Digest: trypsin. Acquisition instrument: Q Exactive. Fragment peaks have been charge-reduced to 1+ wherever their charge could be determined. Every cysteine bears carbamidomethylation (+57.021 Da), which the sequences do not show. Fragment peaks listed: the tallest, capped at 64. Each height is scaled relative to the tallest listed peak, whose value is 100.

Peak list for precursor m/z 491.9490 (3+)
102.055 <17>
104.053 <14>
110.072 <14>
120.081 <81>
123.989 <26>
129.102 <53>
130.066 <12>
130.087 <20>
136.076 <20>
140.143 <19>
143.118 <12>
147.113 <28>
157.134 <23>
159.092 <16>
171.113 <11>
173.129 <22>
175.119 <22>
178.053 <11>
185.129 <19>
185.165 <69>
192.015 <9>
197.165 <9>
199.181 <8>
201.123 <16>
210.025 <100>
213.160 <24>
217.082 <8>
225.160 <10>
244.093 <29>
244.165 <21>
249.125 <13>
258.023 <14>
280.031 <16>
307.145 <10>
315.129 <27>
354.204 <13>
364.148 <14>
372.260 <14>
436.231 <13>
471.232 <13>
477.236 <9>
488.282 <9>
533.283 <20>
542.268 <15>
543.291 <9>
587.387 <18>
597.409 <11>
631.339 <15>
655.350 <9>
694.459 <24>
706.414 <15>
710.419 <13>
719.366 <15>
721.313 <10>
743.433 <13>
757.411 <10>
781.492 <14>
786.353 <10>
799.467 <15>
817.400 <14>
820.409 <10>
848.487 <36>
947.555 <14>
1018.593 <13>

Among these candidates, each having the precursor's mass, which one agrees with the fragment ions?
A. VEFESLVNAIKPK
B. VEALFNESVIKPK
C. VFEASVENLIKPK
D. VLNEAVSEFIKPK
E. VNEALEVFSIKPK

D. Tally of matched b and y ions: 3 for A, 3 for B, 3 for C, 8 for D and 4 for E.

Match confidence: 99%
What each peak is:
102.055	imm E
120.081	imm F
129.102	y1-H2O
130.087	y1-NH3
147.113	y1
185.165	a2
213.160	b2
244.165	y2
315.129	int. NEA
364.148	int. SEF
372.260	y3
477.236	int. SEFI
631.339	y11(2+)
848.487	y7
947.555	y8
1018.593	y9